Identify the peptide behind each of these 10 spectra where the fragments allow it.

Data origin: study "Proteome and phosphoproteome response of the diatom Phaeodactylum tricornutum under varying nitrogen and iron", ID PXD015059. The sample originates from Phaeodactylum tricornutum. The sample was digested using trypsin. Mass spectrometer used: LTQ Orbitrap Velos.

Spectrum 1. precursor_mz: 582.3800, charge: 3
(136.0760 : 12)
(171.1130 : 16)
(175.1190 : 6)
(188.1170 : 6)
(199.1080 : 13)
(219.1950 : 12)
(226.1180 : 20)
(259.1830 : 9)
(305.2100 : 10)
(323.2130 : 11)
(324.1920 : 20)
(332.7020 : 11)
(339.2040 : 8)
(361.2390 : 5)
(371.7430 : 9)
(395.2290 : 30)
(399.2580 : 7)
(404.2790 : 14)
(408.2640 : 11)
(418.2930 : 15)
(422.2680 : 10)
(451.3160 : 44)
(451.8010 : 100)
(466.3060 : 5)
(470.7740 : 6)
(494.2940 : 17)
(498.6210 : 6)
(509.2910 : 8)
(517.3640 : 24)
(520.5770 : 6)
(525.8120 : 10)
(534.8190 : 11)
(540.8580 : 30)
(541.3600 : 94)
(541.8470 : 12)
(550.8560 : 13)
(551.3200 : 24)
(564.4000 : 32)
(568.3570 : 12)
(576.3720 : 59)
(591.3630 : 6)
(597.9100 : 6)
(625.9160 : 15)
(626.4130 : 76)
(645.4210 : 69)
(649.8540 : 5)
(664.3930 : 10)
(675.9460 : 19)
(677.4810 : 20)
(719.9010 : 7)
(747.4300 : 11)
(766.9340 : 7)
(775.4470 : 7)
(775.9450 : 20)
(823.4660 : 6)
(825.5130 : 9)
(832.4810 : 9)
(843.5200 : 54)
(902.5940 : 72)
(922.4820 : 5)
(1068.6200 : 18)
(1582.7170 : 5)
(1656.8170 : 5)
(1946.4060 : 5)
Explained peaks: y1 451.3160; y2 564.4000; y3 677.4810; y5 902.5940; y5++ 451.8010; y7++ 550.8560; b1 404.2790; b2 517.3640; b3 645.4210; b5 843.5200; y7-H2O++ 541.8470; b5-H2O 825.5130; p-H2O+++ 576.3720; int(PT-CO) 171.1130; int(PT) 199.1080; int(QP) 226.1180; int(LQP) 339.2040; cleaved tag 305.2100
Candidate: [iTRAQ8plex]-VLQPTPQILK[iTRAQ8plex] (0.99)
Calculated mass: 1744.1072 Da
Intensity explained: 48%
Backbone bonds with an ion: 7 of 9
Species: Phaeodactylum tricornutum
Order not shown by the fragments: P4-T5, P6-Q7

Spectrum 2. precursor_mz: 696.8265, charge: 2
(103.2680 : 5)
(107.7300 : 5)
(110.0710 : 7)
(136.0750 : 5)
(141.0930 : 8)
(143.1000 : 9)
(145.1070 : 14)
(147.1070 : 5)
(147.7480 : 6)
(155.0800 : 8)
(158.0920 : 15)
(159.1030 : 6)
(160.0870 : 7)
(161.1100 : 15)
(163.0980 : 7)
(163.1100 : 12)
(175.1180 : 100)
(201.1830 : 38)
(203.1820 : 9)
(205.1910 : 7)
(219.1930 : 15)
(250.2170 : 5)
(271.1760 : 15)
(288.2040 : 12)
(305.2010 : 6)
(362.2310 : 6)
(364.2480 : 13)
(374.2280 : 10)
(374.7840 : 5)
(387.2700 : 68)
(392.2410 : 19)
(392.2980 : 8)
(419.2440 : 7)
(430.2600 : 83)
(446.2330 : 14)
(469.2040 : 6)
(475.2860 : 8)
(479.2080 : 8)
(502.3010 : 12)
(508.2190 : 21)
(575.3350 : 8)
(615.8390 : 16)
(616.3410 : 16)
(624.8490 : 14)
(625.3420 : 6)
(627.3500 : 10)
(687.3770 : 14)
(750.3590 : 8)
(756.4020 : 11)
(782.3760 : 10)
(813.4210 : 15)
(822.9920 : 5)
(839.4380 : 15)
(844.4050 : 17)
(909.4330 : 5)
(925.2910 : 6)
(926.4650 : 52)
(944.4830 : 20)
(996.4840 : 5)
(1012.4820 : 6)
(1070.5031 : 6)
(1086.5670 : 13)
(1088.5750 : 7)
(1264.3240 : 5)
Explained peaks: y1 175.1180; y2 288.2040; y3 387.2700; y4 502.3010; y6 687.3770; b1 392.2410; y1-NH3 158.0920; y2-NH3 271.1760; y7-H3PO4 756.4020; a1 364.2480
Candidate: [iTRAQ8plex]-SM[Oxidation]S[Phospho]NADVLR (0.95)
Calculated mass: 1391.6423 Da
Intensity explained: 30%
Backbone bonds with an ion: 6 of 8
Species: Phaeodactylum tricornutum
Order not shown by the fragments: M2-S3, N4-A5

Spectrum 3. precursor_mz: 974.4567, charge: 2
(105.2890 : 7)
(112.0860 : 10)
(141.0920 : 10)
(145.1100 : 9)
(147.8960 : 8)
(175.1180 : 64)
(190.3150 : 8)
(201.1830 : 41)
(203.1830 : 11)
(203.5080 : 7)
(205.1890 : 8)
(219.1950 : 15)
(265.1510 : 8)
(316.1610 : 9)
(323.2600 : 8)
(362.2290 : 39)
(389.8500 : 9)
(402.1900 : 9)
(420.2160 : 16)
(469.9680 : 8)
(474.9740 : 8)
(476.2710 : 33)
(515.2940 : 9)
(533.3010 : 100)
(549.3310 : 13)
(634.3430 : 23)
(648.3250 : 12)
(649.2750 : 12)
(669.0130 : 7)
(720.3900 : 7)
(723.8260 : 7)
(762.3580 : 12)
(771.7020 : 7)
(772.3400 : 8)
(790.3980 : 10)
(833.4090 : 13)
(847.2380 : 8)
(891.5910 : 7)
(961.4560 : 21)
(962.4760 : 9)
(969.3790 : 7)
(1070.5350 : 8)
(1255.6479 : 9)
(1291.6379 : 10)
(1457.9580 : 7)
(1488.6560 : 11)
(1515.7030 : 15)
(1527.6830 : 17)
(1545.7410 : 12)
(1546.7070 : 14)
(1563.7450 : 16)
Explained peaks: y1 175.1180; y4 420.2160; y5 533.3010; y6 648.3250; y7 762.3580; y8 833.4090; y10 961.4560; b1 362.2290; b2 476.2710; b4 634.3430; y3-NH3 316.1610; y5-H2O 515.2940; y13-NH3++ 649.2750; b6-H3PO4 790.3980; a3 549.3310; imm(R-NH3) 112.0860
Candidate: [iTRAQ8plex]-GNTGS[Phospho]SVGAANDLSSAR (0.65); else [iTRAQ8plex]-GNTGSS[Phospho]VGAANDLSSAR (0.30)
Too few site-determining ions to place the modification firmly.
Species: Phaeodactylum tricornutum

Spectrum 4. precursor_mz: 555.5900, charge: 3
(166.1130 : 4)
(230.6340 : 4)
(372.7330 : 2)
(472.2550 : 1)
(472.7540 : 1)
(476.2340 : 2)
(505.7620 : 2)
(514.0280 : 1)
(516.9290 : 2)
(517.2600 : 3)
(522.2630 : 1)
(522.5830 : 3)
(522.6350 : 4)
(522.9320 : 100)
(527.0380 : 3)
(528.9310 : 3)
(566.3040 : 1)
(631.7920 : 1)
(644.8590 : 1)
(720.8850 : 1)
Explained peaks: y2++ 166.1130; y3++ 230.6340; y8++ 476.2340; p-H3PO4+++ 522.9320
Candidate: [iTRAQ8plex]-NQS[Phospho]FASADERR (0.75); else [iTRAQ8plex]-NQSFAS[Phospho]ADERR (0.15)
Too few site-determining ions to place the modification firmly.
Species: Phaeodactylum tricornutum

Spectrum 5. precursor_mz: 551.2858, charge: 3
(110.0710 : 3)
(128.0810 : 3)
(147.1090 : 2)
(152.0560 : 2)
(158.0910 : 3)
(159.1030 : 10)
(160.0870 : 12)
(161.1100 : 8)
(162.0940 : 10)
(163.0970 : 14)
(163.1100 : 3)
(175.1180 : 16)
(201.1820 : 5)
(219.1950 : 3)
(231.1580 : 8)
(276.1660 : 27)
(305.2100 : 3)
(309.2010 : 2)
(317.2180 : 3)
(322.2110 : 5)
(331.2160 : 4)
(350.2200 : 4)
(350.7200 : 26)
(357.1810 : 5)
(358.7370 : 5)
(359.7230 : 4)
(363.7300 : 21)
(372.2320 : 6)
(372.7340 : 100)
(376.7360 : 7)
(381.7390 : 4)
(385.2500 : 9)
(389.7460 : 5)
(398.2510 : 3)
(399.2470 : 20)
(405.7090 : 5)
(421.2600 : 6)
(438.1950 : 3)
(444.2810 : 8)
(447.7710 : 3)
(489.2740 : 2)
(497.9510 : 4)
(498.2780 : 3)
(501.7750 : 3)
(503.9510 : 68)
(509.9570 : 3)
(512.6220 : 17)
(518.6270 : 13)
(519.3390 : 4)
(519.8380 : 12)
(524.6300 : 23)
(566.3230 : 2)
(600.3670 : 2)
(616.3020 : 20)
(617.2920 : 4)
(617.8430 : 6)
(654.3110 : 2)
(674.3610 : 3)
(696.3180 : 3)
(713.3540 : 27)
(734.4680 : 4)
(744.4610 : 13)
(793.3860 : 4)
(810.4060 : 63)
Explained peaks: y1 175.1180; y2 276.1660; y5 616.3020; y6 713.3540; y6++ 357.1810; y7 810.4060; y7++ 405.7090; b1++ 231.1580; b3++ 331.2160; y1-NH3 158.0910; y7-NH3 793.3860; b3-H2O++ 322.2110; b4-H3PO4 744.4610; b4-H3PO4++ 372.7340; b5-H3PO4++ 421.2600; p-H3PO4+++ 518.6270; int(PPNE) 438.1950; cleaved tag 305.2100
Candidate: [iTRAQ8plex]-RVTT[Phospho]PPPNETR (0.70); else [iTRAQ8plex]-RVT[Phospho]TPPPNETR (0.25)
Too few site-determining ions to place the modification firmly.

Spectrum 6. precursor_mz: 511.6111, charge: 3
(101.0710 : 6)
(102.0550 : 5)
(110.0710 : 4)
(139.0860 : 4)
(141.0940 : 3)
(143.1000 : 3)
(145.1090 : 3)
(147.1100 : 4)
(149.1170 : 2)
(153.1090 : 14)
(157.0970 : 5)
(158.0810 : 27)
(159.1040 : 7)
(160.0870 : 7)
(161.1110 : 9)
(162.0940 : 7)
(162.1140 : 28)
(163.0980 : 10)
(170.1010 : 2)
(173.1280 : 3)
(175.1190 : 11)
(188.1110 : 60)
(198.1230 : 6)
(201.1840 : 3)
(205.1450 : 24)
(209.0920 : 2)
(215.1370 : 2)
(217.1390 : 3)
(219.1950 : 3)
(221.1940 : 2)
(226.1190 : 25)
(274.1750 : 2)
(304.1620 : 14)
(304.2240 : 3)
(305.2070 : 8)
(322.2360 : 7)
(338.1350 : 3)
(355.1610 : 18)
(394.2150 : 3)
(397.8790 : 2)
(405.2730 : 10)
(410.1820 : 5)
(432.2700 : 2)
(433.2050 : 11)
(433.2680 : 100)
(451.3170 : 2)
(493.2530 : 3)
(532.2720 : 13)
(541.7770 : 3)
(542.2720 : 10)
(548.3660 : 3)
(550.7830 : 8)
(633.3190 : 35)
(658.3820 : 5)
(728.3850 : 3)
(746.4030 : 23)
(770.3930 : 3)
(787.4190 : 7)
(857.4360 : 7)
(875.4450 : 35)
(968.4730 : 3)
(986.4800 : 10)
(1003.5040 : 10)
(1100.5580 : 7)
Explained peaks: y1 175.1190; y2 304.1620; y3 433.2050; y4 532.2720; y5 633.3190; y6 746.4030; y7 875.4450; y8 1003.5040; y9 1100.5580; y9++ 550.7830; b1 433.2680; b3 658.3820; b4 787.4190; y7-H2O 857.4360; y8-NH3 986.4800; y8-H2O++ 493.2530; y9-H2O++ 541.7770; y9-NH3++ 542.2720; b4-NH3 770.3930; a1 405.2730; int(PQ-CO) 198.1230; int(LT) 215.1370; int(PQ) 226.1190; int(PQE) 355.1610; imm(Q) 101.0710; imm(E) 102.0550
Candidate: [iTRAQ8plex]-QPQELTVEER (0.99)
Calculated mass: 1531.8149 Da
Intensity explained: 57%
Backbone bonds with an ion: 9 of 9
Species: Phaeodactylum tricornutum
Order not shown by the fragments: none

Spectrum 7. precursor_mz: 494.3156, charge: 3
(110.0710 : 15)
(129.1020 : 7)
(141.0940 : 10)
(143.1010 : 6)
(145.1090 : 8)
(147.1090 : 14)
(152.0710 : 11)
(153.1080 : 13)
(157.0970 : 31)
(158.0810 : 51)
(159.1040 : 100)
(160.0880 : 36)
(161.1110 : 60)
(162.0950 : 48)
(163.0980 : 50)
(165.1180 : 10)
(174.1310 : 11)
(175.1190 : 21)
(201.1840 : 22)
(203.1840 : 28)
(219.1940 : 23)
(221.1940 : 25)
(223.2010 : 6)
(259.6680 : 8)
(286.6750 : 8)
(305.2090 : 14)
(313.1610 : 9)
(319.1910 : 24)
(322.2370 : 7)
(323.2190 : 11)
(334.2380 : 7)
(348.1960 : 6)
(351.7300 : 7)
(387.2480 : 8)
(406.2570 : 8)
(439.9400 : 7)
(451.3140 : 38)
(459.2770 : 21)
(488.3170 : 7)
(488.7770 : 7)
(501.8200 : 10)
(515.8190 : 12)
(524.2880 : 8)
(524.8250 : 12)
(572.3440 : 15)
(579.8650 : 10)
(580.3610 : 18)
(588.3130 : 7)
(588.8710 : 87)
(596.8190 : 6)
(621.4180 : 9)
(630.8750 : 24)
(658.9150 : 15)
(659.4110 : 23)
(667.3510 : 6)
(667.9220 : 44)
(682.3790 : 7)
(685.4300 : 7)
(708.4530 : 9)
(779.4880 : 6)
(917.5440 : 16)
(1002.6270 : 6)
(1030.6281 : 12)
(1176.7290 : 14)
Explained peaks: y1 451.3140; y3 621.4180; y4 708.4530; y5 779.4880; b2++ 259.6680; b4++ 351.7300; b5++ 387.2480; b7 917.5440; b7++ 459.2770; b8 1030.6281; b8++ 515.8190; b3-NH3 572.3440; b3-NH3++ 286.6750; b4-NH3 685.4300; a1 334.2380; a8 1002.6270; p-H2O+++ 488.3170; cleaved tag 305.2090
Candidate: [iTRAQ8plex]-GRALASGIK[iTRAQ8plex] (0.99)
Calculated mass: 1479.9347 Da
Intensity explained: 18%
Backbone bonds with an ion: 6 of 8
Species: Phaeodactylum tricornutum
Order not shown by the fragments: G1-R2, A3-L4

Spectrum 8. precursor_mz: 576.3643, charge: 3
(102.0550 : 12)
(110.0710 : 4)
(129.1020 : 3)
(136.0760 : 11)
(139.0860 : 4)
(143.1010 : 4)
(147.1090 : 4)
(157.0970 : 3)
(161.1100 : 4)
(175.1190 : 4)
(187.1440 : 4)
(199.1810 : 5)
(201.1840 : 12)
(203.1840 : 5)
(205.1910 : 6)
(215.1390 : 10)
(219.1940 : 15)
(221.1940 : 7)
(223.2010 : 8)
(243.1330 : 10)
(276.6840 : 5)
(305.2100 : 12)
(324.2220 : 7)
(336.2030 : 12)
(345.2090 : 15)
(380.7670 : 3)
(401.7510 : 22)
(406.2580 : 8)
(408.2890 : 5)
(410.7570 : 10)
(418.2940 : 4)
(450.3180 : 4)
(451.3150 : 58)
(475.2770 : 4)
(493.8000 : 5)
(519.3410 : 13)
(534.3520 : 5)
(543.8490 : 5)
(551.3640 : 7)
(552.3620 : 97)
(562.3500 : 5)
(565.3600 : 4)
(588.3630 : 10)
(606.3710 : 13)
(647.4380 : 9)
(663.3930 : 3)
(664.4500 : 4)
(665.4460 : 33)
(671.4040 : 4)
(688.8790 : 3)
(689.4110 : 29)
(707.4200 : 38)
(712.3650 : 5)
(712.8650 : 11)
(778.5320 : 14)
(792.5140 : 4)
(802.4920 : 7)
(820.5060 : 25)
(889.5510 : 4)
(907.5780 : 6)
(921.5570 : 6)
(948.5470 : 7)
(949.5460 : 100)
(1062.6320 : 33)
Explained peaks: y1 451.3150; y2 552.3620; y2++ 276.6840; y3 665.4460; y4 778.5320; y5 907.5780; b1 406.2580; b2 519.3410; b3 606.3710; b4 707.4200; b5 820.5060; b6 949.5460; b7 1062.6320; y2-H2O 534.3520; y3-H2O 647.4380; y3-H2O++ 324.2220; y4-H2O++ 380.7670; b3-H2O 588.3630; b4-H2O 689.4110; b5-H2O 802.4920; a5 792.5140; a6 921.5570; int(TL-CO) 187.1440; int(TL) 215.1390; int(LE) 243.1330; imm(E) 102.0550; cleaved tag 305.2100
Candidate: [iTRAQ8plex]-TLSTLELLTK[iTRAQ8plex] (0.99)
Calculated mass: 1726.0702 Da
Intensity explained: 70%
Backbone bonds with an ion: 9 of 9
Species: Phaeodactylum tricornutum
Order not shown by the fragments: none

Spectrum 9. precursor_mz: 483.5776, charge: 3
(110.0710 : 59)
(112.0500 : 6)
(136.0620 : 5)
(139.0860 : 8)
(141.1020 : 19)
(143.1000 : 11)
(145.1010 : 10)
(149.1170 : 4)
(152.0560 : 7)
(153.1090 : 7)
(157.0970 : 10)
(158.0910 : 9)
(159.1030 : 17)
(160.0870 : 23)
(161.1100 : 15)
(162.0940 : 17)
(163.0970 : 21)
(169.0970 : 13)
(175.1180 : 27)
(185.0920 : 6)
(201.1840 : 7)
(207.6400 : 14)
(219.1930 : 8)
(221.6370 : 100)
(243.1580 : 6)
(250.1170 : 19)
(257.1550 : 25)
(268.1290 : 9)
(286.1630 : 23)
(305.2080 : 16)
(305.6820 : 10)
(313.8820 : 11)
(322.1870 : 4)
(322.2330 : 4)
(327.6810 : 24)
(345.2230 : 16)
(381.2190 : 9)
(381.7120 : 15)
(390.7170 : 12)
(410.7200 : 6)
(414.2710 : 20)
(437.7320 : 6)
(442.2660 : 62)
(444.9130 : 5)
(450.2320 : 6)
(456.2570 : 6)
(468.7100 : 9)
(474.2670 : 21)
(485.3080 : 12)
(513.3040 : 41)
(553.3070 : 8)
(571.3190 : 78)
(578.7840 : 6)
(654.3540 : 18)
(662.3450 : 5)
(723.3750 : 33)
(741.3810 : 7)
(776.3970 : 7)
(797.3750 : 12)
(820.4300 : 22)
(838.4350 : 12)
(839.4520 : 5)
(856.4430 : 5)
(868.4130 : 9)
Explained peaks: y1 175.1180; y3 345.2230; y4 474.2670; y5 571.3190; y5++ 286.1630; y8++ 468.7100; b1 442.2660; b1++ 221.6370; b2 513.3040; b2++ 257.1550; b3++ 305.6820; y1-NH3 158.0910; y4-H2O 456.2570; y5-H2O 553.3070; y6-H3PO4 654.3540; y6-H3PO4++ 327.6810; y7-H3PO4 741.3810; y8-H3PO4 838.4350; b5-H3PO4++ 390.7170; a1 414.2710; a2 485.3080; int(AP-CO) 141.1020; int(PS-CO) 157.0970; int(AP) 169.0970; int(PS) 185.0920; imm(H) 110.0710; cleaved tag 305.2080
Candidate: [iTRAQ8plex]-HAPST[Phospho]PEGLR (0.98)
Calculated mass: 1447.7127 Da
Intensity explained: 63%
Backbone bonds with an ion: 7 of 9
Species: Phaeodactylum tricornutum
Order not shown by the fragments: S4-T5, G8-L9

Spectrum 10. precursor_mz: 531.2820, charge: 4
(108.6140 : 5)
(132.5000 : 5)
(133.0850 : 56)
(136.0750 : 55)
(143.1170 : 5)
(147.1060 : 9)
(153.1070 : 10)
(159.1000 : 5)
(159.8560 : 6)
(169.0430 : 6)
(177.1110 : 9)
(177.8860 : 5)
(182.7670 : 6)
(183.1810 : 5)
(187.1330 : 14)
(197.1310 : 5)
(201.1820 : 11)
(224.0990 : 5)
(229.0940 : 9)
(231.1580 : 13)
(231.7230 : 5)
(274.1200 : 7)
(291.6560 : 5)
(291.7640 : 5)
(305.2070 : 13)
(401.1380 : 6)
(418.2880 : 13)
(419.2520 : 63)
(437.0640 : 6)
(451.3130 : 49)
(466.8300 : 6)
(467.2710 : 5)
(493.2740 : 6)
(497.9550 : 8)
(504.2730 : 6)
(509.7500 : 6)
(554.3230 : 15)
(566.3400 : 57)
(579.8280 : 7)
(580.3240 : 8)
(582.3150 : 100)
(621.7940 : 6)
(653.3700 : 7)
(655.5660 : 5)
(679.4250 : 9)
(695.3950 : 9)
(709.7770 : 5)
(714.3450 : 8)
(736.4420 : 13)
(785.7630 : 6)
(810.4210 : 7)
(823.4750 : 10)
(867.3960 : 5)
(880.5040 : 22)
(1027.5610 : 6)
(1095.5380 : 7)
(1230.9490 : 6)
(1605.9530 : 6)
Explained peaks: y1 451.3130; y2 566.3400; y3 679.4250; y4 736.4420; y5 823.4750; y6 880.5040; y7 1027.5610; y12++ 714.3450; b1 419.2520; b2 582.3150; b3 695.3950; b4 810.4210; b8 1095.5380; a2 554.3230; imm(Y) 136.0750; cleaved tag 305.2070
Candidate: [iTRAQ8plex]-NYIDGGGNFGSGLDK[iTRAQ8plex] (0.99)
Calculated mass: 2121.0952 Da
Intensity explained: 57%
Backbone bonds with an ion: 11 of 14
Species: Phaeodactylum tricornutum
Order not shown by the fragments: G5-N8